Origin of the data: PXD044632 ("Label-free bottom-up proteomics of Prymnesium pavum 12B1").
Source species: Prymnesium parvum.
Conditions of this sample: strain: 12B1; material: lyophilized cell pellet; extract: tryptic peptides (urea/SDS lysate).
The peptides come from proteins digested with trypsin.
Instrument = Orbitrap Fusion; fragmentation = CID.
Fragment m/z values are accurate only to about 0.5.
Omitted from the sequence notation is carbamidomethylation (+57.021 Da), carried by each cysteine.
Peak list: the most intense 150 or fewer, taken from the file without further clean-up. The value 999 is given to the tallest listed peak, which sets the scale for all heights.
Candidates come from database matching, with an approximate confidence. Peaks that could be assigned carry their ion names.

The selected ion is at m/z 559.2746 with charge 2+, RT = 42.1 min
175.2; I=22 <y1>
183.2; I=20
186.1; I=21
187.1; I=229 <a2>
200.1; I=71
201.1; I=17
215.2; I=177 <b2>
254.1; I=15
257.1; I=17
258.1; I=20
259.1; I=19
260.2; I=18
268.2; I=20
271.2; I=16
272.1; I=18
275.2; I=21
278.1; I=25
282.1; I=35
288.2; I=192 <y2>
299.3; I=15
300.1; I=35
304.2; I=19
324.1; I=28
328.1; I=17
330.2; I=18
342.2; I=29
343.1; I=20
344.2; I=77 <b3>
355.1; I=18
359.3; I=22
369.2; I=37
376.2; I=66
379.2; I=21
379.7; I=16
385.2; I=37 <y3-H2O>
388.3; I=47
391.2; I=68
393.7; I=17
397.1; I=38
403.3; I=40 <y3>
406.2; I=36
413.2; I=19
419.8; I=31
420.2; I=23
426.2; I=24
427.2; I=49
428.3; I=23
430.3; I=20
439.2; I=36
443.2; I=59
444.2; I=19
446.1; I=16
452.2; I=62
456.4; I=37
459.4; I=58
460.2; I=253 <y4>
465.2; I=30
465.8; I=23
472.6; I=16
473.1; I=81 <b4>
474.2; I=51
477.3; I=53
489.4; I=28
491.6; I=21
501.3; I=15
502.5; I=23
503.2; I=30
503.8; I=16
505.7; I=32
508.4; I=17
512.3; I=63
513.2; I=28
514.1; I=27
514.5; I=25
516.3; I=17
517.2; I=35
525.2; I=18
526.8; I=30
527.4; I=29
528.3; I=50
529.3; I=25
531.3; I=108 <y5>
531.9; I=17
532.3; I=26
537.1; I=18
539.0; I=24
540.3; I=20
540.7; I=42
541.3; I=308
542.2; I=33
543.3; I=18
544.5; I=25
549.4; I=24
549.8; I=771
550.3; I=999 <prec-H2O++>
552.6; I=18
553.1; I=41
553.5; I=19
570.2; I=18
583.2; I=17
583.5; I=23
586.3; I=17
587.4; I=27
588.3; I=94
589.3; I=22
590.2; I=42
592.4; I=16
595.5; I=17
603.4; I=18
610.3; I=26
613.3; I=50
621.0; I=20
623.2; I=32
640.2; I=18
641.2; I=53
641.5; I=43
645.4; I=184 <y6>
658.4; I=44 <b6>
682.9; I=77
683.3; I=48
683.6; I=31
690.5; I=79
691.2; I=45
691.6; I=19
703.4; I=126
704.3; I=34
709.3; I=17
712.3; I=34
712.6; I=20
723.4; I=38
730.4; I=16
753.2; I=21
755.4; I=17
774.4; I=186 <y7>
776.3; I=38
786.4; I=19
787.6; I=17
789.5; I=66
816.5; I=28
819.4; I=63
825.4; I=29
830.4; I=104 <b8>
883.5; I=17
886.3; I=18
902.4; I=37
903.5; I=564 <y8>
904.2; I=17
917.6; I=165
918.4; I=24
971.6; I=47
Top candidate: TLEENAGDLR
Estimated confidence: secure
Modified residues: none
Error: -5.8 ppm
Share of listed intensity explained: 39%
Taxon: Prymnesium parvum
Order not shown by the fragments: T1-L2